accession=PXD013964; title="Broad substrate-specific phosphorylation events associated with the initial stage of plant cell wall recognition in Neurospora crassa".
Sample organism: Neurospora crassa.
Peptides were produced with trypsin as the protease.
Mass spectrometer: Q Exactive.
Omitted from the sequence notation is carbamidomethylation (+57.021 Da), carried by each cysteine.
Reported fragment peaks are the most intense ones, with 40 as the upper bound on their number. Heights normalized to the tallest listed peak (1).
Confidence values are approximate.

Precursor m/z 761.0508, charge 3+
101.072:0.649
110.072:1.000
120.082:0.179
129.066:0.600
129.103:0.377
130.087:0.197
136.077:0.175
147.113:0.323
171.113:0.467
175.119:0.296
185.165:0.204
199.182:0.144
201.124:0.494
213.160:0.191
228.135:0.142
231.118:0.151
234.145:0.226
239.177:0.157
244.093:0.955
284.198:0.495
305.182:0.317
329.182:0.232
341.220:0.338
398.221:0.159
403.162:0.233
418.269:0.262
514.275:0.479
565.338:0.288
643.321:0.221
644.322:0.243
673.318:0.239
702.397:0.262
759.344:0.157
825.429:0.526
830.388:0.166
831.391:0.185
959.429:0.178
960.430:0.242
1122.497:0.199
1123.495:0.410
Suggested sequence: GADINQTNHQSQTALHFIASK [high, 90%]
Modified residues: none
Molecular formula: C97H153N31O33
Calculated mass: 2280.1247 Da
Precursor mass error: +2.6 ppm
Backbone bonds with an ion: 8 of 20
From protein: Ankyrin repeat domain-containing protein (NCU02967, Q1K952)
Protein positions: 96-116
Taxon: Neurospora crassa
Peak annotations: 101.072 = a2, 110.072 = H immonium, 120.082 = F immonium, 129.066 = b2, 129.103 = y1-H2O, 130.087 = y1-NH3, 147.113 = y1, 201.124 = y4-NH3²⁺, 228.135 = internal IN, 234.145 = y2, 244.093 = b3, 305.182 = y3, 398.221 = internal LHF, 418.269 = y4, 565.338 = y5, 702.397 = y6